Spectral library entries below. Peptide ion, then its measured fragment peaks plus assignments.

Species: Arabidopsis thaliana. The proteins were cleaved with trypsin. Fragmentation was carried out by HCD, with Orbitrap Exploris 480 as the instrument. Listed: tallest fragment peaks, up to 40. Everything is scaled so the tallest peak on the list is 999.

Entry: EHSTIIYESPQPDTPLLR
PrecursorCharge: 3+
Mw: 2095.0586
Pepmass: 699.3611
mz: [811.470, 226.119, 599.389, 681.359, 136.076, 1036.583, 568.274, 406.238, 550.264, 498.341, 437.180, 1060.498, 973.466, 844.423, 922.501, 1042.490, 518.796, 198.124, 267.110, 939.530, 714.418, 663.350, 175.120, 455.189, 227.290, 1123.619, 293.115, 540.280, 185.093, 249.100, 419.170, 397.235, 532.254, 213.088, 313.152, 510.280, 227.305, 354.142, 955.456, 653.366]
rel: [999, 362, 301, 265, 183, 175, 160, 121, 119, 110, 105, 95, 88, 86, 85, 84, 84, 82, 81, 81, 78, 65, 63, 59, 58, 56, 48, 46, 43, 40, 40, 40, 38, 37, 37, 36, 35, 30, 30, 30]
assignment: ["y7+", "internal PQ", "y5+", "b6+", "immonium Y", "y9+", "b5+", "y7++", "b5-H2O+", "y4+", "b4-H2O+", "b9+", "b8+", "b7+", "y8-NH3+", "b9-H2O+", "y9++", "internal PQ-CO", "b2+", "y8+", "y6+", "b6-H2O+", "y1+", "b4+", null, "y10+", "internal YE", "a5+", "internal SP", "b2-H2O+", null, "y7-H2O++", null, "internal PD", "internal SPQ", "y9-NH3++", null, "b3+", "b8-H2O+", "a6+"]
Chance of being right: 99%

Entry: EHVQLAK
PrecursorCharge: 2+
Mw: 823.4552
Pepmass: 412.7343
mz: [249.099, 147.113, 558.362, 129.103, 348.214, 267.110, 476.226, 130.087, 221.104, 218.151, 403.730, 348.169, 494.237, 331.235, 228.135, 366.178, 459.293, 442.266, 589.311, 607.322, 166.062, 341.219, 365.194, 441.283, 250.083, 239.114, 200.140, 448.231, 320.172, 227.292, 209.104, 549.316, 561.314, 204.077, 478.277, 393.190, 176.082, 237.136, 313.187, 395.218]
rel: [999, 738, 656, 634, 601, 581, 547, 514, 503, 417, 363, 312, 303, 266, 246, 240, 220, 181, 177, 165, 149, 145, 130, 103, 103, 94, 85, 82, 80, 69, 66, 63, 62, 61, 57, 56, 56, 56, 55, 52]
assignment: ["b2-H2O+", "y1+", "y5+", "y1-H2O+", "y6++", "b2+", "b4-H2O+", "y1-NH3+", null, "y2+", "p-H2O++", "b3-H2O+", "b4+", "y3+", "internal VQ", "b3+", "y4+", "y4-NH3+", "b5-H2O+", "b5+", null, "internal VQL", "internal HVQ", "y4-H2O+", null, "a2+", "y2-H2O+", null, null, null, null, null, null, null, "internal HVQL", null, null, "internal HV", "internal QLA", null]
Chance of being right: 99%